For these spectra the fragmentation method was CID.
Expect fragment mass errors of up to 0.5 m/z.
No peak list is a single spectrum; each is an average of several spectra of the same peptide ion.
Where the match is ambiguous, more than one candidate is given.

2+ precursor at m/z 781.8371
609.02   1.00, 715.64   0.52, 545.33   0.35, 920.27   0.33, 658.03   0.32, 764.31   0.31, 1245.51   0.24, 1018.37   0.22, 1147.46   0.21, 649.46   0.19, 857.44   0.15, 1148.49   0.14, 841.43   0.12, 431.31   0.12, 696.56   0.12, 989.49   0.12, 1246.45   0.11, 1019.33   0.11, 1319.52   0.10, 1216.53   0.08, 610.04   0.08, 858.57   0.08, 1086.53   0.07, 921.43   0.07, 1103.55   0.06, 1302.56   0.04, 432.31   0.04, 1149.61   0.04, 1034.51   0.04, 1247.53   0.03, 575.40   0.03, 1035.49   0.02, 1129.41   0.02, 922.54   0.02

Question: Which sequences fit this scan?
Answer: TFNNMS[Phospho]KDNIGNK (confident)

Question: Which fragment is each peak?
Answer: 431.31 y4, 432.31 y4 13C, 545.33 y5, 609.02 y11-H3PO4++, 658.03 y11++, 857.44 y8-H3PO4, 858.57 y8-H3PO4 13C, 920.27 b8-H3PO4, 921.43 b8-H3PO4 13C, 1018.37 b8, 1019.33 b8 13C, 1034.51 b9-H3PO4, 1035.49 b9-H3PO4 13C, 1086.53 y9, 1147.46 b10-H3PO4, 1148.49 b10-H3PO4 13C, 1216.53 y11-H3PO4, 1245.51 b10, 1246.45 b10 13C, 1302.56 b11

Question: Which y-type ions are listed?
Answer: y4, y5, y9 and y11.